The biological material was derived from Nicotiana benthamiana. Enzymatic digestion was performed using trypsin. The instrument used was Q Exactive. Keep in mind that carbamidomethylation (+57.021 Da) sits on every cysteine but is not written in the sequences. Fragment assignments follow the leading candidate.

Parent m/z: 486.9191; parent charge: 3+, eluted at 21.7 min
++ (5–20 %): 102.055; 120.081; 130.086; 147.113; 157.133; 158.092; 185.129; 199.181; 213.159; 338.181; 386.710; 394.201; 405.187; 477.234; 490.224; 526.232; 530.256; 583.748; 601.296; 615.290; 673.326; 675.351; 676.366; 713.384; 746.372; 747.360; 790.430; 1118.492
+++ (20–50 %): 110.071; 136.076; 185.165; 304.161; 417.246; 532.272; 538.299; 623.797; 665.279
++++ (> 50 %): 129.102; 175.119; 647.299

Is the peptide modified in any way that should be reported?
Modifications to report: none.

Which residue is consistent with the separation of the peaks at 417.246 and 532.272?
With a residue mass of 115.027, aspartate (D) matches the gap of 115.026.

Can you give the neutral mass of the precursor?
In daltons, 1457.735, from (m/z − 1.00728) × 3.

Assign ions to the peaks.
[(102.055, "imm(E)"), (158.092, "y1-NH3"), (175.119, "y1"), (185.165, "a2"), (213.159, "b2"), (304.161, "y2"), (417.246, "y3"), (532.272, "y4"), (615.290, "y10-NH3++"), (623.797, "y10++"), (647.299, "y5"), (673.326, "y11++"), (713.384, "b6"), (746.372, "y6"), (1118.492, "y9")]

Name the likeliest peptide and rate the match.
IVKEENVDDIER (high, 99%)

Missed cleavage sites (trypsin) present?
1; cleavage was missed after K3.

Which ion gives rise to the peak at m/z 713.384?
m/z 713.384 represents b6, namely the first 6 residues (IVKEEN), charge 1+.

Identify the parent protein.
glutamate synthase (ferredoxin) (LOC104241431, A0A1U7Y601, Nicotiana sylvestris), residues 238 to 249; it is shared, with other genes numbering 2.